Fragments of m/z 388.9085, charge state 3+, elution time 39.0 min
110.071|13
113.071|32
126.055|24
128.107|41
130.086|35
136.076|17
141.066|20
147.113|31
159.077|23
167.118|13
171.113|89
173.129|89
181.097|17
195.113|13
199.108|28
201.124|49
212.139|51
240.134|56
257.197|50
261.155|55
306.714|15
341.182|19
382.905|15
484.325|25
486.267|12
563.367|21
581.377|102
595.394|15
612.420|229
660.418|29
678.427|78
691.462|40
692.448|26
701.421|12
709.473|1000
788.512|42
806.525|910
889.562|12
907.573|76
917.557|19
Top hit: GTVTPPPRLVK
Estimated probability: 99%
Precursor mass error: +0.9 ppm
Intensity explained: 82%
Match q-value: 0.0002
Protein: Tyrosine-protein kinase ABL1 (ABL1, P00519)
Residues: 778-788
Species: Homo sapiens
Observed mass: 1163.704 Da
Residues whose order the peaks leave open: G1-T2, P7-V10
Peak labels: 147.11 is y1, 612.42 is y5, 306.71 is y5²⁺, 709.47 is y6, 806.53 is y7, 907.57 is y8, 159.08 is b2, 130.09 is y1-NH3, 595.39 is y5-NH3, 692.45 is y6-NH3, 889.56 is y8-H2O, 141.07 is b2-H2O, 240.13 is b3-H2O, 341.18 is b4-H2O, 382.91 is prec-H2O³⁺, 167.12 is int. PP-CO, 171.11 is int. TP-CO, 173.13 is int. TV-CO, 181.10 is int. TP-H2O, 195.11 is int. PP, 199.11 is int. TP, 201.12 is int. TV, 563.37 is int. PPRLV, 660.42 is int. PPPRLV

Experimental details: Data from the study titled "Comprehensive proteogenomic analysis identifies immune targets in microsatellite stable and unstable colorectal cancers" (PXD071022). Biological source: Homo sapiens. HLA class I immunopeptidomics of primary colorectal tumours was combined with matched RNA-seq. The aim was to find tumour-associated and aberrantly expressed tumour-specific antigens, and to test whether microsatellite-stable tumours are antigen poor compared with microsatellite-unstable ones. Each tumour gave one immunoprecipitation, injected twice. Conditions of this sample: material: primary tumor tissue (colon); clinical group: colorectal adenocarcinoma; extract: HLA class I peptides (W6/32 immunoprecipitation). No digest: the peptides were measured without adding a protease. What were the spectra measured on? Orbitrap Ascend.